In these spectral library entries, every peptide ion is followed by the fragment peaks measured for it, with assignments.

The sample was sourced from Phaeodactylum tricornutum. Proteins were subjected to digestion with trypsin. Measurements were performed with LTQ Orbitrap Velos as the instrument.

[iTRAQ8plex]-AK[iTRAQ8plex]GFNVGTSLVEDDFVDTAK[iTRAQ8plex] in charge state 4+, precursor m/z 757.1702
[102.055, 2] "imm(E)"
[143.100, 2]
[201.183, 5]
[215.104, 2]
[217.081, 3] "internal DT"
[219.149, 3]
[219.194, 10]
[221.194, 5]
[223.200, 4]
[235.108, 2]
[305.209, 6] "cleaved tag"
[342.094, 4] "internal EDD-H2O"
[344.142, 3] "internal VED"
[360.103, 9] "internal EDD"
[360.711, 5] "y4-H2O²⁺"
[362.169, 2] "internal DFV"
[378.127, 2] "internal DDF"
[410.245, 3] "y5-H2O²⁺"
[450.313, 2]
[451.315, 47] "y1"
[459.174, 7]
[478.947, 5]
[484.950, 8]
[506.818, 2] "b4²⁺"
[522.352, 36] "y2"
[522.644, 6]
[528.654, 3]
[561.672, 6]
[563.844, 5] "b5²⁺"
[613.378, 11] "b6²⁺"
[613.872, 5]
[623.400, 28] "y3"
[641.887, 6] "b7²⁺"
[681.371, 4]
[692.411, 8] "b8²⁺"
[720.414, 12] "y4-H2O"
[726.922, 17] "b9-H2O²⁺"
[735.928, 25] "b9²⁺"
[738.426, 72] "y4"
[752.914, 3] "parent-NH3⁴⁺"
[778.472, 4]
[783.463, 16] "b10-H2O²⁺"
[791.970, 5]
[792.469, 49] "b10²⁺"
[819.484, 6] "y5-H2O"
[835.779, 3]
[837.493, 22] "y5"
[841.510, 5]
[842.002, 43] "b11²⁺"
[906.525, 14] "b12²⁺"
[907.813, 3]
[908.493, 3]
[964.037, 12] "b13²⁺"
[984.560, 3] "y6"
[1012.534, 4] "b14-H2O²⁺"
[1021.054, 9]
[1021.551, 100] "b14²⁺"
[1081.085, 6]
[1094.607, 4]
[1095.086, 33] "b15²⁺"
[1144.620, 4] "b16²⁺"
[1202.123, 2] "b17²⁺"
[1203.143, 2]
[1214.614, 3] "y8"
Reliability: 99%

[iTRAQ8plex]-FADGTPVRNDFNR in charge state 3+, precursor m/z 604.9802
[139.086, 5]
[141.094, 8]
[143.100, 6]
[145.108, 8]
[147.109, 8]
[159.103, 6]
[161.110, 6]
[163.110, 4]
[175.119, 23] "y1"
[201.183, 14]
[203.183, 10]
[219.194, 14]
[221.194, 8]
[223.201, 7]
[259.075, 7]
[305.208, 15]
[330.111, 32]
[332.106, 10]
[376.246, 6]
[401.149, 29]
[403.148, 10]
[424.279, 5] "a1"
[436.230, 30] "y3"
[451.315, 30]
[452.278, 17] "b1"
[491.273, 83]
[500.750, 16] "y8-NH3²⁺"
[509.264, 9] "y8²⁺"
[523.309, 6] "b2"
[544.360, 10]
[564.398, 20]
[566.283, 5]
[576.361, 8]
[579.298, 5] "y10-H2O²⁺"
[579.787, 7] "y10-NH3²⁺"
[588.299, 100] "y10²⁺"
[590.642, 10]
[598.974, 5] "parent-H2O³⁺"
[599.307, 13] "parent-NH3³⁺"
[638.341, 32] "b3"
[645.810, 8] "y11²⁺"
[665.295, 8] "y5"
[675.430, 8]
[681.332, 18] "y12²⁺"
[689.356, 22] "b10²⁺"
[692.455, 10]
[695.369, 9] "b4"
[740.375, 7]
[754.865, 63]
[796.417, 6] "b5"
[796.869, 10]
[804.378, 5] "y6-NH3"
[805.538, 5]
[806.541, 7]
[819.902, 7] "b12²⁺"
[824.907, 6]
[825.406, 7]
[828.918, 4]
[832.910, 8]
[833.914, 19]
[859.418, 7]
[903.442, 5] "y7-NH3"
[1000.495, 19] "y8-NH3"
[1073.497, 6]
Reliability: 99%

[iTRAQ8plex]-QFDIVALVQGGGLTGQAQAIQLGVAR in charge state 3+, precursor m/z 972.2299
[175.119, 21] "y1"
[219.193, 26]
[244.129, 84]
[246.156, 26] "y2"
[259.095, 19]
[305.208, 14]
[402.245, 46] "y4"
[451.316, 32]
[468.760, 15]
[469.260, 16]
[489.780, 47]
[490.274, 14]
[493.382, 27]
[501.262, 13]
[515.328, 19] "y5"
[546.320, 60]
[546.832, 18]
[595.855, 66]
[643.385, 62] "y6"
[656.865, 14] "y13²⁺"
[688.396, 34]
[716.903, 16]
[745.418, 39]
[756.476, 30] "y7"
[761.869, 27]
[762.358, 27]
[798.939, 24] "y17²⁺"
[827.517, 29] "y8"
[852.486, 29]
[862.970, 22] "y18²⁺"
[907.518, 27] "b5"
[940.492, 19]
[951.843, 15]
[955.560, 50] "y9"
[956.581, 23]
[963.463, 16]
[965.869, 17]
[966.215, 42] "parent-H2O³⁺"
[976.031, 24]
[978.553, 53] "b6"
[980.540, 42]
[989.566, 19]
[1026.614, 47] "y10"
[1054.036, 21]
[1080.093, 36]
[1091.638, 81] "b7"
[1102.537, 15]
[1103.549, 24]
[1154.650, 22] "y11"
[1179.611, 14]
[1180.601, 61]
[1190.706, 92] "b8"
[1191.689, 27]
[1209.954, 15]
[1211.683, 100] "y12"
[1279.146, 17]
[1312.733, 90] "y13"
[1318.778, 42] "b9"
[1335.219, 19]
[1335.707, 55]
[1432.790, 17] "b11"
[1489.838, 15] "b12"
[1596.893, 34] "y17"
[1602.934, 17] "b13"
Reliability: 90%

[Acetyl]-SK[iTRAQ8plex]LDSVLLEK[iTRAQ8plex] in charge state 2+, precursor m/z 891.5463
[136.076, 40]
[139.086, 15]
[141.094, 18]
[143.101, 25]
[145.106, 23]
[147.109, 19]
[149.117, 17]
[157.097, 23]
[158.092, 10]
[159.092, 9]
[159.103, 13]
[161.111, 20]
[162.093, 9]
[163.111, 18]
[175.119, 38]
[186.095, 23]
[187.099, 29]
[188.100, 19]
[188.112, 13]
[189.105, 37]
[201.184, 100]
[203.184, 35]
[205.191, 29]
[213.086, 9]
[219.195, 62]
[221.194, 31]
[223.201, 20]
[288.201, 10]
[305.208, 59]
[344.164, 41]
[362.169, 12]
[376.249, 14]
[388.283, 14]
[404.277, 18]
[451.316, 74] "y1"
[457.247, 9]
[489.324, 10]
[519.307, 16]
[532.317, 8]
[562.347, 37] "b2"
[572.281, 9]
[580.358, 23] "y2"
[590.339, 10]
[675.445, 12]
[693.441, 23] "y3"
[701.329, 16]
[702.328, 25]
[790.458, 50] "b4"
[806.529, 20] "y4"
[859.486, 11] "b5-H2O"
[877.494, 24] "b5"
[878.484, 10]
[948.568, 21] "a6"
[958.556, 9] "b6-H2O"
[976.555, 35] "b6"
[992.633, 15] "y6"
[1089.645, 30] "b7"
[1090.662, 10]
[1202.722, 11] "b8"
[1261.592, 17]
[1376.620, 11]
[1475.690, 23]
[1477.883, 16]
[1639.968, 9]
Reliability: 99%

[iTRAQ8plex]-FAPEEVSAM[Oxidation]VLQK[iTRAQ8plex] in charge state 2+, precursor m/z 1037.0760
[136.075, 4]
[139.086, 6]
[141.095, 8]
[143.101, 12]
[145.103, 11]
[145.106, 11]
[147.109, 12]
[149.116, 6]
[157.097, 3]
[159.104, 6]
[161.110, 5]
[163.110, 4]
[169.097, 3] "internal AP"
[199.108, 5] "internal PE-CO"
[201.184, 29]
[203.183, 14]
[205.190, 9]
[219.194, 21]
[221.194, 9]
[223.200, 4]
[227.103, 12] "internal PE"
[304.227, 5]
[305.209, 19] "cleaved tag"
[344.162, 6]
[356.145, 19] "internal PEE"
[388.282, 3]
[424.283, 27] "a1"
[427.181, 3] "internal APEE"
[451.317, 27] "y1"
[452.278, 100] "b1"
[455.215, 12] "internal PEEV"
[495.320, 13] "a2"
[522.311, 4]
[523.315, 62] "b2"
[523.774, 5]
[542.244, 5] "internal PEEVS"
[561.362, 3] "y2-H2O"
[562.347, 6] "y2-NH3"
[579.375, 12] "y2"
[595.268, 6]
[613.283, 6] "internal PEEVSA"
[633.379, 5]
[692.458, 16] "y3"
[696.317, 6]
[721.421, 3] "a4"
[749.412, 9] "b4"
[791.528, 9] "y4"
[850.454, 4] "a5"
[874.555, 6]
[878.453, 20] "b5"
[945.595, 3] "y6-CH4SO"
[949.521, 4] "a6"
[977.516, 8] "b6"
[1032.631, 7] "y7-CH4SO"
[1046.536, 5] "b7-H2O"
[1064.558, 6] "b7"
[1117.575, 4] "b8-H2O"
[1135.591, 10] "b8"
[1218.621, 7] "b9-CH4SO"
[1282.636, 4] "b9"
[1486.833, 9] "y11-CH4SO"
[1557.853, 4]
[1704.960, 4]
[1705.960, 5]
Reliability: 99%

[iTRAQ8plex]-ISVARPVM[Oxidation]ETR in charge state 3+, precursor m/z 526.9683
[112.087, 2] "imm(R-NH3)"
[145.109, 2]
[149.116, 2]
[157.097, 1]
[158.091, 3] "y1-NH3"
[161.110, 2]
[163.098, 1]
[175.119, 7] "y1"
[188.130, 2]
[201.184, 3]
[203.184, 1]
[205.190, 2]
[211.120, 1]
[219.194, 3]
[221.194, 1]
[223.202, 1]
[259.139, 2] "y2-NH3"
[276.167, 18] "y2"
[305.211, 2] "cleaved tag"
[330.176, 1]
[342.687, 1] "y6-CH4SO²⁺"
[374.688, 1] "y6²⁺"
[376.247, 2]
[387.199, 2] "y3-H2O"
[402.275, 2]
[416.270, 7] "b5²⁺"
[418.294, 6] "b1"
[476.957, 5]
[491.296, 1]
[491.621, 1]
[491.957, 2]
[493.813, 2]
[494.315, 31]
[499.636, 1]
[500.333, 14]
[505.301, 5]
[505.635, 100] "parent-CH4SO³⁺"
[514.325, 1] "b7²⁺"
[521.298, 2] "parent-NH3³⁺"
[521.962, 2]
[549.305, 5] "y10-CH4SO²⁺"
[581.309, 2] "y10²⁺"
[604.396, 2] "b3"
[605.849, 11]
[620.370, 9]
[637.847, 4]
[638.357, 3]
[638.842, 1]
[648.851, 1]
[652.372, 2] "b9²⁺"
[670.886, 2]
[679.900, 2]
[683.421, 3]
[683.893, 3]
[684.364, 8] "y6-CH4SO"
[685.900, 4]
[686.903, 4]
[687.902, 5]
[716.895, 1]
[718.893, 2]
[719.407, 1]
[748.354, 2] "y6"
[749.392, 3]
[894.475, 2]
Reliability: 99%